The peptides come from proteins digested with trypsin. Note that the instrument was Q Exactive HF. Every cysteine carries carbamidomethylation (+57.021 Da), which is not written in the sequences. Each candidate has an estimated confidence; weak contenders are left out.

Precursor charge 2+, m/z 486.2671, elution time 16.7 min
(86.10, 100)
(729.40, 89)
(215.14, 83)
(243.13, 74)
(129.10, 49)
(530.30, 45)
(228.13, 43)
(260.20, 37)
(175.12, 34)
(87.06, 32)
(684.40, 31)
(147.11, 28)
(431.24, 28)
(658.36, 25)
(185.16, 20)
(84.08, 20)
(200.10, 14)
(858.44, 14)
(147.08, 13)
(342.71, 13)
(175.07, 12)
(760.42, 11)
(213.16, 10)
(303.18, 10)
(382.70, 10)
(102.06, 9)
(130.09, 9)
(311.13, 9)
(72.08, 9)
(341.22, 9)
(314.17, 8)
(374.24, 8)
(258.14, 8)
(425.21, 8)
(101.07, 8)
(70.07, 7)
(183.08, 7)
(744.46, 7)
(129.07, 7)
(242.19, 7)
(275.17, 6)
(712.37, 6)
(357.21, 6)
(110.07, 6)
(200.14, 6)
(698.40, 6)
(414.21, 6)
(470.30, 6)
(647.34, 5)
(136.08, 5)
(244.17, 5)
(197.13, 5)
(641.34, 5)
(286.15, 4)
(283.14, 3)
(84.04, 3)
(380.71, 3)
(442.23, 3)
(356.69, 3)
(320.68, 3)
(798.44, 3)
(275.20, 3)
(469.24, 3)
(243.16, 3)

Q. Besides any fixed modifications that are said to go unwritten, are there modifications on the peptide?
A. Nope.

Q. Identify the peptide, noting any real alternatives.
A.
- LEAQVQQR: 99%

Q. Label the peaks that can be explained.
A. 72.08 imm V, 84.04 imm E-H2O, 86.10 imm L/I, 101.07 imm Q, 102.06 imm E, 175.12 y1, 200.10 int(AQ), 200.14 int(QV-CO), 215.14 a2, 228.13 int(QV), 243.13 b2, 286.15 y2-NH3, 303.18 y2, 314.17 b3, 356.69 y6-NH3++, 414.21 y3-NH3, 431.24 y3, 442.23 b4, 530.30 y4, 641.34 y5-NH3, 658.36 y5, 712.37 y6-NH3, 729.40 y6, 858.44 y7